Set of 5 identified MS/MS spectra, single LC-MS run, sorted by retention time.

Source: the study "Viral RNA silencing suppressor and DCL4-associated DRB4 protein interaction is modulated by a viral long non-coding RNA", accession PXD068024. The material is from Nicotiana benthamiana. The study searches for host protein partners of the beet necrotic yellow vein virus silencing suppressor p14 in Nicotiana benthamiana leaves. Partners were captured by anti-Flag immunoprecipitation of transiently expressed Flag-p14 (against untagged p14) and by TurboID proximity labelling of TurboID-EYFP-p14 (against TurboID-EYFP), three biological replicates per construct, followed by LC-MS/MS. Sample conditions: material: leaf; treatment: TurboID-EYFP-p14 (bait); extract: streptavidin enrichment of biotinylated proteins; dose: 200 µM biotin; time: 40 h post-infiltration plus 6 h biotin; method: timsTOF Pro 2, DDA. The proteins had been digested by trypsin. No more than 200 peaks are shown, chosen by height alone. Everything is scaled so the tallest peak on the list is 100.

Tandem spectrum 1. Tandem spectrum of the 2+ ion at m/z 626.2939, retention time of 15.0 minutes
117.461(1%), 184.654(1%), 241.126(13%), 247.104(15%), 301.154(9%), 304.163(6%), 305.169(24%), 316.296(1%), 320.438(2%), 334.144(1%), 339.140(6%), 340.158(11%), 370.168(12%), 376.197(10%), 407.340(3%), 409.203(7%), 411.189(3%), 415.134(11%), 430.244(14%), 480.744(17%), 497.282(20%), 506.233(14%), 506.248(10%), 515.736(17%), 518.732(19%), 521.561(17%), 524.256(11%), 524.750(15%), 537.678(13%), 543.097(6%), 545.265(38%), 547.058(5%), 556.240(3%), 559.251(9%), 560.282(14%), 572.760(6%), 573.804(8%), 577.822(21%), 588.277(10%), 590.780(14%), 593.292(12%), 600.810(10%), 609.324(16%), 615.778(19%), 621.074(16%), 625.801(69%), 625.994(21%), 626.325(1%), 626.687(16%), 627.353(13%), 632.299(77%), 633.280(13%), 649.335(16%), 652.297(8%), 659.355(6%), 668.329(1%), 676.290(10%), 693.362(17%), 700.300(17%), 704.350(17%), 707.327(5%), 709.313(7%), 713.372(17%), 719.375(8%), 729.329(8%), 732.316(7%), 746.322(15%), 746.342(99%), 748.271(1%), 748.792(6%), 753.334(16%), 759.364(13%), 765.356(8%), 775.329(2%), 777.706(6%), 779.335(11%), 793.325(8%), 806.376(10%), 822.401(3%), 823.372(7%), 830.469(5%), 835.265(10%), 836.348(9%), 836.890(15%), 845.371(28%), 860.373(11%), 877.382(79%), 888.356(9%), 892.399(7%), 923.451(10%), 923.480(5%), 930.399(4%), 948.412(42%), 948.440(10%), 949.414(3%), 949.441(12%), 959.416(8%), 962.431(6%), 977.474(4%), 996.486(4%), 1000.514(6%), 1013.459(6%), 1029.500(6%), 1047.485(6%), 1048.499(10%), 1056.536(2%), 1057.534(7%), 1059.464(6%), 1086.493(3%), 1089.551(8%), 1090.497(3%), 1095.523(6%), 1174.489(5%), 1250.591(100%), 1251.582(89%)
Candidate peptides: {"GFVAMNSPSGER": "99%"}
Precursor mass error: +1.5 ppm | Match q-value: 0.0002 | Residues the ladder does not order: G1-F2, P8-G10, E11-R12
Peaks accounted for:
b3 304.163
b5 506.248
y10-NH3^2 515.736
y10^2 524.256
y5 545.265
y6 632.299
b7 707.327
y7-NH3 729.329
y7 746.342
y8-NH3 860.373
y8 877.382
b10-H2O 930.399
b10 948.412
b10 isotope 949.414
y10 1047.485
b11-H2O 1059.464
precursor 1251.582

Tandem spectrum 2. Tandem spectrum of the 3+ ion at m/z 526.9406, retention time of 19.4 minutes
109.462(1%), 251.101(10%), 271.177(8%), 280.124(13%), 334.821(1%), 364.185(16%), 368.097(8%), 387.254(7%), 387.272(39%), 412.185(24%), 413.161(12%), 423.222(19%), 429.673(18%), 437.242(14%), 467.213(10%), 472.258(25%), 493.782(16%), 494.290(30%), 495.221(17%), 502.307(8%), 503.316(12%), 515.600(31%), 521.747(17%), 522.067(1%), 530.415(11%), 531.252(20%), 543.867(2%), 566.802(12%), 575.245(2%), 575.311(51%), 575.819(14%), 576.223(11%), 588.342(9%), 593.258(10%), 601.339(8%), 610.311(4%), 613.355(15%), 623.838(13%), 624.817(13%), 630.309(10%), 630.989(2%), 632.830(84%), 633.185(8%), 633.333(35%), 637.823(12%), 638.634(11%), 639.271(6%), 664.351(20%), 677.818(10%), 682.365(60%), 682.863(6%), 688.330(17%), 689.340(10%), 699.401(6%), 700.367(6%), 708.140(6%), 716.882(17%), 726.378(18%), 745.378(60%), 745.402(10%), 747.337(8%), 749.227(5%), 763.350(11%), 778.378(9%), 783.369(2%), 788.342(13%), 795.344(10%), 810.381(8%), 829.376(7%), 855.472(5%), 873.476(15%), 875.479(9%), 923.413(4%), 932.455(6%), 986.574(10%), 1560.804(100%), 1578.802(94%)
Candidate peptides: {"QSVDYLKDQDVIR": "99%"}
Precursor mass error: -3.1 ppm | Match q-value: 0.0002 | Residues the ladder does not order: Q1-S2, D8-Q9, V11-R13
Peaks accounted for:
y2-NH3 271.177
y6-H2O^2 364.185
y3 387.272
b4-H2O 412.185
b4-NH3 413.161
y7^2 437.242
y8^2 493.782
y4 502.307
y9-NH3^2 566.802
b5-H2O 575.245
y9^2 575.311
b5-NH3 576.223
b5 593.258
y10^2 632.830
y10^2 isotope 633.333
y11^2 682.365
y11^2 isotope 682.863
b6-H2O 688.330
y12-H2O^2 716.882
y6 745.378
y7-H2O 855.472
y7 873.476
y8 986.574
precursor 1578.802

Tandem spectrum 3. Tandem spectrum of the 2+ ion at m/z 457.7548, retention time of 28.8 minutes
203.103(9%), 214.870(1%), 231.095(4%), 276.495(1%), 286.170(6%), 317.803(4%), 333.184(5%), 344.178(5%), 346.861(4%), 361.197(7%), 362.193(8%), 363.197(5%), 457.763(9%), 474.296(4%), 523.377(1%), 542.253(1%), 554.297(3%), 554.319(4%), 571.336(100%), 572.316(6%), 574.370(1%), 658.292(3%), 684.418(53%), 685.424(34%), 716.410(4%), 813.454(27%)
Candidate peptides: {"TELPIWR": "99%"}
Precursor mass error: -7.8 ppm | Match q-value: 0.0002 | Residues the ladder does not order: P4-I5, W6-R7
Peaks accounted for:
a2 203.103
b2 231.095
y4^2 286.170
b3 344.178
y2 361.197
y4-NH3 554.297
b5 554.319
y4 571.336
y5 684.418
y5 isotope 685.424
y6 813.454

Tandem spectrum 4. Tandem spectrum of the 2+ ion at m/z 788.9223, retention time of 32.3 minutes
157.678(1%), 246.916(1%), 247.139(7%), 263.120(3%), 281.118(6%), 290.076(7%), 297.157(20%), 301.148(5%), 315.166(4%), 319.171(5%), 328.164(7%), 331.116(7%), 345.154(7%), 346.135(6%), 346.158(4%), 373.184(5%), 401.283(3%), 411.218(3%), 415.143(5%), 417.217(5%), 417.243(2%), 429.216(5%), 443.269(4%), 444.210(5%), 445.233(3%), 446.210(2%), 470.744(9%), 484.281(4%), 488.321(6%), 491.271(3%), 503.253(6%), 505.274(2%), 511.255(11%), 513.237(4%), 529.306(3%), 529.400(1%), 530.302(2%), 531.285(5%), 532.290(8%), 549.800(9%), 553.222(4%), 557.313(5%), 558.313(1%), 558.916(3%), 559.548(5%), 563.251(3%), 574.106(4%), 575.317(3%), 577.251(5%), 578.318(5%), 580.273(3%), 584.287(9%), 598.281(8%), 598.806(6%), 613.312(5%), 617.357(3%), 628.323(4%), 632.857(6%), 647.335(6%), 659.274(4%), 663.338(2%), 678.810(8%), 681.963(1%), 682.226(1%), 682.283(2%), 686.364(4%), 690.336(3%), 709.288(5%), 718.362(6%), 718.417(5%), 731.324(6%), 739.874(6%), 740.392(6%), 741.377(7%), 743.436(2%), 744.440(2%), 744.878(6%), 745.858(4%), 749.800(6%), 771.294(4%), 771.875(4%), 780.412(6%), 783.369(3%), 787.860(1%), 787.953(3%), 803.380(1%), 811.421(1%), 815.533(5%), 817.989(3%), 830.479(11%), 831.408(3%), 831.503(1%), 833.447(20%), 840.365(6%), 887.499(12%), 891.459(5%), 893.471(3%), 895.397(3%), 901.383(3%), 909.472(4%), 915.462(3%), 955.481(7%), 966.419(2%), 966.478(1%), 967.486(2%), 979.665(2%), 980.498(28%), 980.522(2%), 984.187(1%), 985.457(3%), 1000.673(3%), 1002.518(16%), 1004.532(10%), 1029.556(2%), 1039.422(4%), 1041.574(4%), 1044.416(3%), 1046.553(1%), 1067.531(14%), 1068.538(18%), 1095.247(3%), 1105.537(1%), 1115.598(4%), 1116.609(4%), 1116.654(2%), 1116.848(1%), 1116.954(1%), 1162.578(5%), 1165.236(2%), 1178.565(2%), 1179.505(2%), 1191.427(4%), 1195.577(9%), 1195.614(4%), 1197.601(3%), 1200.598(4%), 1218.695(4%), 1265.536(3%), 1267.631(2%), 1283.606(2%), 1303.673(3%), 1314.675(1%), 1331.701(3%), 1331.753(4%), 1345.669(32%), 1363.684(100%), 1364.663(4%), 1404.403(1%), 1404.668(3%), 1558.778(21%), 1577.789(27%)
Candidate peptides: {"VFNTLDGSLVQEVR": "90%"}
Precursor mass error: +2.8 ppm | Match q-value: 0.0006 | Residues the ladder does not order: V1-F2, N3-T4, L9-V10, Q11-E12, V13-R14
Peaks accounted for:
b2 247.139
y4 531.285
y10-NH3^2 549.800
b5-H2O 557.313
b5-H2O isotope 558.313
b5 575.317
b6 690.336
y6 743.436
y6 isotope 744.440
precursor-NH3^2 780.412
y7 830.479
y8 887.499
y9 1002.518
b10 1046.553
y10 1115.598
y10 isotope 1116.609
b12 1303.673

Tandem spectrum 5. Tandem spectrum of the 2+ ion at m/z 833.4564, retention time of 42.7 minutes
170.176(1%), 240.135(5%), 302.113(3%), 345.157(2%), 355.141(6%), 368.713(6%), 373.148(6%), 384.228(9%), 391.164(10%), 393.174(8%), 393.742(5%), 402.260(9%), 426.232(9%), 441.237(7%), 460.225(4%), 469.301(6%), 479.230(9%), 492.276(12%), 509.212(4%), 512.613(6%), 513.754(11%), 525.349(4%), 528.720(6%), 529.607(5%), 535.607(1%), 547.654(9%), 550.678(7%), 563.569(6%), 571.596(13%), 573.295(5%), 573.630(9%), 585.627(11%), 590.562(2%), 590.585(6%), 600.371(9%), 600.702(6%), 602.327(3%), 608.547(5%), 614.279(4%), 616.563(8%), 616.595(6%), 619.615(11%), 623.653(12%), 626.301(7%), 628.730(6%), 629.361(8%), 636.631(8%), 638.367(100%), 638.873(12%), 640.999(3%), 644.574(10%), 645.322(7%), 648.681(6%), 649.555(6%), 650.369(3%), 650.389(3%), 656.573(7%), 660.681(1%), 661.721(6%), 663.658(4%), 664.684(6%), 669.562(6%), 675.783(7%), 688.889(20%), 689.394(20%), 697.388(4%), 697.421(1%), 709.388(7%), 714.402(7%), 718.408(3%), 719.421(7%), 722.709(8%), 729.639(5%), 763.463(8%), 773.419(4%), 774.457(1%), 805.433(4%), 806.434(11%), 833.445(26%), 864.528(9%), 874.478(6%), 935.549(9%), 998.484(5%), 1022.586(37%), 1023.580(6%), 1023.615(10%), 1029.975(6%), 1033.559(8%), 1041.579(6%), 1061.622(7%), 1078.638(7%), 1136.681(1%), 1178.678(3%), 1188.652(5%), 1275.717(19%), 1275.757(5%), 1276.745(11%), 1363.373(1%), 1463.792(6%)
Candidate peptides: {"MASTPGVSATLFTALAK": "90%"}
Precursor mass error: +10.5 ppm | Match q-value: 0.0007 | Residues the ladder does not order: M1-A2, G6-V7, F12-K17
Peaks accounted for:
b4-H2O 373.148
b4 391.164
b7-H2O 626.301
y13-H2O^2 629.361
y13^2 638.367
y13^2 isotope 638.873
y6 650.389
y14^2 688.889
y14^2 isotope 689.394
y7 763.463
precursor^2 833.445
y8 864.528
y9 935.549
b11-H2O 998.484
y10 1022.586
y12 1178.678
y13 1275.717
y15 1463.792